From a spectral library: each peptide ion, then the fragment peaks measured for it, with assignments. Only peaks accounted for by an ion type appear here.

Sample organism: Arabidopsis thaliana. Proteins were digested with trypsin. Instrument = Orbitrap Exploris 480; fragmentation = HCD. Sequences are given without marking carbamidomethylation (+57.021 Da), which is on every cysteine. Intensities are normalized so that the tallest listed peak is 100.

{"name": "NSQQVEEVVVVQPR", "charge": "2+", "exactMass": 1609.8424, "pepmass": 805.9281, "mzs": [226.115, 255.141, 272.166, 330.138, 400.224, 499.294, 697.429, 925.540, 1054.568, 1153.650, 1281.694], "intensities": [18, 20, 20, 25, 27, 21, 37, 29, 100, 49, 25], "assignment": ["internal QP", "y_2-NH3", "y_2", "b_3", "y_3", "y_4", "y_6", "y_8", "y_9", "y_10", "y_11"]}
Confidence: very strong